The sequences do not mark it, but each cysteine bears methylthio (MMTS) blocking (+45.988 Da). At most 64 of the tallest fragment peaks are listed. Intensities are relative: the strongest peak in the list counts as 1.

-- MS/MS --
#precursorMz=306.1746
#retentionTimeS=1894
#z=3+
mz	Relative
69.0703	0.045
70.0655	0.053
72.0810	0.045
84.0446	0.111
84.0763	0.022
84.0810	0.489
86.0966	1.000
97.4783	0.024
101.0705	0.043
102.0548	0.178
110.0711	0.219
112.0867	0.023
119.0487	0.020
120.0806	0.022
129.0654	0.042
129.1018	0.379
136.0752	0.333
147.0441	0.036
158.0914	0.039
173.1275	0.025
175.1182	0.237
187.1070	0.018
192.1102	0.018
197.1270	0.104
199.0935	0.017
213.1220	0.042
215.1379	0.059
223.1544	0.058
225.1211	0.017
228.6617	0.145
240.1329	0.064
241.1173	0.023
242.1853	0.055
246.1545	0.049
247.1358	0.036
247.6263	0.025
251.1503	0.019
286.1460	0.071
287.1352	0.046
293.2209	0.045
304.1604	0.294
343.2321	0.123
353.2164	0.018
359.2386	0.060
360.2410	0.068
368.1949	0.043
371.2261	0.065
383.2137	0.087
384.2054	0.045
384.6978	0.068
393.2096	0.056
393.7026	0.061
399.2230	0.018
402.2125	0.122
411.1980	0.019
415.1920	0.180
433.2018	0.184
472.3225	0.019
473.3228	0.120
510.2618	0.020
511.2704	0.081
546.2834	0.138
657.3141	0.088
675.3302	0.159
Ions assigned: 175.12 y1 +R; 304.16 y2 +E; 433.20 y3 +E; 546.28 y4 +I; 675.33 y5 +E; 402.21 y6^2 +K; 242.19 b2 +LK; 371.23 b3 +E; 158.09 y1-NH3; 286.15 y2-H2O; 287.14 y2-NH3; 415.19 y3-H2O; 657.31 y5-H2O; 393.21 y6-H2O^2; 393.70 y6-NH3^2; 353.22 b3-H2O; 343.23 a3; 84.04 imm(E-H2O); 84.08 imm(K-NH3); 86.10 imm(L/I); 102.05 imm(E); 112.09 imm(R-NH3)
Top hit: LKEIEER (99%)
Mods: none | Formula: C39H69N11O14 | Monoisotopic mass: 915.5025 Da | Cleavages seen: 6 of 6 | From protein: Heat shock protein 104 (HSP104, P31539) | Species: Saccharomyces cerevisiae | Neutral mass: 915.502 Da

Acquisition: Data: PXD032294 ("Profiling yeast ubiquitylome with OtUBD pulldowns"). The sample under study is from Saccharomyces cerevisiae. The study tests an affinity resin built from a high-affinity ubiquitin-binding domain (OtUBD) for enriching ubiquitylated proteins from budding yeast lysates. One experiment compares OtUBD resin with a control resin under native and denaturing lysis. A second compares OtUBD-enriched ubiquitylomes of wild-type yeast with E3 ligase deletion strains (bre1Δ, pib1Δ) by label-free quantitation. Experimental condition: material: whole cell lysate, affinity pulldown eluate; medium: YPD; time: mid-exponential phase. The proteins had been digested by trypsin. These spectra were measured on Q Exactive.